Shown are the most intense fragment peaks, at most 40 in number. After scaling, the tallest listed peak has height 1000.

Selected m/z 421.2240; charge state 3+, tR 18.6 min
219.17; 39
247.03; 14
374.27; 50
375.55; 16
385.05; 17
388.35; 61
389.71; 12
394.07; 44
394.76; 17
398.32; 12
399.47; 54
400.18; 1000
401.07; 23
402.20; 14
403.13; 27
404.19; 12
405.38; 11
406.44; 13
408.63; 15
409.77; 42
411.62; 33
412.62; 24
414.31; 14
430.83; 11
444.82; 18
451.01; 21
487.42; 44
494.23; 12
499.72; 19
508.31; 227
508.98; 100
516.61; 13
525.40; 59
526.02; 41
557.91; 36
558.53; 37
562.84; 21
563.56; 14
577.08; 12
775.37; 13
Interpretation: M[+15.9949]VDREQLVQK
Estimated probability: 99%
PTMs: oxidation on M1; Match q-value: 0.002; Protein's organism: Mus musculus; Order taken from the database: R4-Q6, V8-K10
Ions assigned: [(219.17, "a2"), (374.27, "y3"), (388.35, "b6²⁺"), (451.01, "y7²⁺"), (487.42, "y4"), (508.31, "y8²⁺"), (557.91, "y9²⁺")]

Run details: The material is from Mus musculus. Conditions of this sample: run type: fraction series; material: bone marrow-derived macrophage conditioned medium; medium: serum-free medium; time: 24 hours culture; extract: SDS-PAGE gel slices, in-gel trypsin digest. The digest was prepared with trypsin. Instrument = LTQ Orbitrap. Low-resolution MS/MS; allow 0.5 m/z on fragment masses.